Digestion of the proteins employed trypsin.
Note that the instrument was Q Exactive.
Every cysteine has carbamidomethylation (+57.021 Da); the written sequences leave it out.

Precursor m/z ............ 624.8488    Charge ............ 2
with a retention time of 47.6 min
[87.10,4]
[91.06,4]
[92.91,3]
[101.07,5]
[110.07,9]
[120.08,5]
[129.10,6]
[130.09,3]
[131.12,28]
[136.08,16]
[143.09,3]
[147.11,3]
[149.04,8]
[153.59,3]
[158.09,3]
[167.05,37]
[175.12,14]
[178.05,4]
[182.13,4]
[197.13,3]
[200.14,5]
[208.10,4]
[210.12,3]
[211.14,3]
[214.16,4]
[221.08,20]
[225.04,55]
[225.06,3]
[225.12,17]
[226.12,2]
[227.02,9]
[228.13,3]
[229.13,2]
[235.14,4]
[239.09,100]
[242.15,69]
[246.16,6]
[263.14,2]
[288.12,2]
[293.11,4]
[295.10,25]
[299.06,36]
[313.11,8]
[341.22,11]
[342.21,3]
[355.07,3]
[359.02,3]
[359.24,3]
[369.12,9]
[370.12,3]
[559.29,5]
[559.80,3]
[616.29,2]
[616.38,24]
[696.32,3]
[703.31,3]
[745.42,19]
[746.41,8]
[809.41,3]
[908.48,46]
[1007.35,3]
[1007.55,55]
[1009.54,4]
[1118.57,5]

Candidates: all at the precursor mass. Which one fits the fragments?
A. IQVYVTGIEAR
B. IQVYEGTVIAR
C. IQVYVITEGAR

Best fit: B
Count of matched b and y ions: 7 for A, 9 for B and 7 for C.

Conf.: 99%
Annotation:
- y1, 175.12
- y2, 246.16
- y3, 359.24
- y6, 616.38
- y7, 745.42
- y8, 908.48
- y9, 1007.55
- b2, 242.15
- b3, 341.22
- y1-NH3, 158.09
- y2-NH3, 229.13
- y3-NH3, 342.21
- y10-NH3, 1118.57
- b2-NH3, 225.12
- b5-NH3, 616.29
- a2, 214.16
- QV-CO internal, 200.14
- QV internal, 228.13
- VY-CO internal, 235.14
- VY internal, 263.14
- EGT internal, 288.12
- YE internal, 293.11
- imm. Q, 101.07
- imm. Y, 136.08